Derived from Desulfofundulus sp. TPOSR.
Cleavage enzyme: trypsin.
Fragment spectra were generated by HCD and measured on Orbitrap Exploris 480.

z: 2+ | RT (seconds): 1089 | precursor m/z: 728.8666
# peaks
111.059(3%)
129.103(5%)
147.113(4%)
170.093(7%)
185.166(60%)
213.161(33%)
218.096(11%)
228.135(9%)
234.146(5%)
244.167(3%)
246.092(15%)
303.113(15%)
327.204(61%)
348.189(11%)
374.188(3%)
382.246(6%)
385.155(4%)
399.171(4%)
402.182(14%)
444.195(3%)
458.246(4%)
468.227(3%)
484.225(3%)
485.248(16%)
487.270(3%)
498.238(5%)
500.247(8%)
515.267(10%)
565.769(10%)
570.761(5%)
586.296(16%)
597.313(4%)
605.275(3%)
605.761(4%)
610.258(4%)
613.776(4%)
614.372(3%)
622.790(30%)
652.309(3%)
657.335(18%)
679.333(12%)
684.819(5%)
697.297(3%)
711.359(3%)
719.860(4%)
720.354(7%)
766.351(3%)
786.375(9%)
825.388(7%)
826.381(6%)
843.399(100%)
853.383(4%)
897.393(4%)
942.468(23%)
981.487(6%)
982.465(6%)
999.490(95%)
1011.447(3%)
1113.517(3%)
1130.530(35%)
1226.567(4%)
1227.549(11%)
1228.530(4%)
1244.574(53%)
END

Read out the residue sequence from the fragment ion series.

Taking the precursor at m/z 728.8666 with its charge of 2+, we get a neutral mass of 1455.719 Da.

y ladder from the C-terminus, baseline water + proton = 19.018:
y1 147.113: +128.095 = K
y2 234.146: +87.033 = S
y3 348.189: +114.043 = N
y4 485.248: +137.059 = H
y5 586.296: +101.048 = T
y6 657.335: +71.039 = A
y7 786.375: +129.040 = E
y8 843.399: +57.024 = G
y9 942.468: +99.069 = V
y10 999.490: +57.022 = G
y11 1130.530: +131.040 = M
y12 1244.574: +114.044 = N
Final y -> MH+: 212.15 = a gap, perhaps L/I + V

With a proton (1.007) as the starting point, the b ladder from the N-terminus reads:
b2 213.161: +212.154 = a gap, perhaps L/I + V
b3 327.204: +114.043 = N
b4 458.246: +131.042 = M
b5 515.267: +57.021 = G

These steps get as far as [212.154]NMGVGEATHNSK, leaving the gaps open.

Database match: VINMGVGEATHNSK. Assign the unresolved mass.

212.154 = VI (calculated 212.152)
The peptide's calculated mass is 1455.714 Da.

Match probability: 0.99
Assigned peaks:
129.103	y1-H2O+
147.113	y1+
185.166	a2+
213.161	b2+
218.096	internal-NM-CO
228.135	internal-IN
234.146	y2+
246.092	internal-NM
303.113	internal-NMG
327.204	b3+
348.189	y3+
402.182	internal-NMGV
458.246	b4+
468.227	y4-NH3+
485.248	y4+
487.270	a5+
498.238	b5-NH3+
500.247	y10++
515.267	b5+
565.769	y11++
586.296	y5+
597.313	b6-NH3+
622.790	y12++
657.335	y6+
679.333	y13++
719.860	parent-H2O++
720.354	parent-NH3++
786.375	y7+
825.388	y8-H2O+
843.399	y8+
942.468	y9+
981.487	y10-H2O+
982.465	y10-NH3+
999.490	y10+
1130.530	y11+
1226.567	y12-H2O+
1227.549	y12-NH3+
1244.574	y12+